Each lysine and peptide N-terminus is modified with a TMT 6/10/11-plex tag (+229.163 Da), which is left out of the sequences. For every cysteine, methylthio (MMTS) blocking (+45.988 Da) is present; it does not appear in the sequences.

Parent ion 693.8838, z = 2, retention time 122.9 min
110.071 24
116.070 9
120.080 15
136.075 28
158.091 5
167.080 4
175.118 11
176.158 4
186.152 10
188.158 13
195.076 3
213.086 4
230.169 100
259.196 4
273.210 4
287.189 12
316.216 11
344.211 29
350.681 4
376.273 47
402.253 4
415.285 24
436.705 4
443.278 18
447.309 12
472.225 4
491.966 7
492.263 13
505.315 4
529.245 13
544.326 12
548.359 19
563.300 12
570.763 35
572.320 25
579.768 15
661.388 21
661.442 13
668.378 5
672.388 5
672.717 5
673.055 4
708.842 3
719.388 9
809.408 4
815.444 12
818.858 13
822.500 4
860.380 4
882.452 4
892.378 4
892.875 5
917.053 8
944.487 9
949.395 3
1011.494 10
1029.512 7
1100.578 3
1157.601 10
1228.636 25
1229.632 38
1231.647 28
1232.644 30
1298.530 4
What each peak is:
| m/z | ion |
|---|---|
| 376.273 | y1 +K |
| 505.315 | y2 +E |
| 668.378 | y3 +Y |
| 815.444 | y4 +F |
| 944.487 | y5 +E |
| 1100.578 | y7 +GV |
| 287.189 | b1 +G |
| 344.211 | b2 +G |
| 443.278 | b3 +V |
| 572.320 | b4 +E |
| 719.388 | b5 +F |
| 882.452 | b6 +Y |
| 1011.494 | b7 +E |
| 259.196 | a1 |
| 316.216 | a2 |
| 415.285 | a3 |
| 544.326 | a4 |
| 120.080 | immonium F |
| 136.075 | immonium Y |
| 230.169 | tag ion |
Sequence: GGVEFYEK
Confidence: secure
Next best: none
Calculated monoisotopic mass: 1385.7597 Da
Explained intensity: 45%
Order taken from the database: none

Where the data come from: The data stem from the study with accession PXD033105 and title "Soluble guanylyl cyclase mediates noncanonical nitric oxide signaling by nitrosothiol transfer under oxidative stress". Species listed for the study: Mus musculus and Rattus norvegicus. Proteins were digested with trypsin. The mass spectrometer used for acquisition was Q Exactive HF.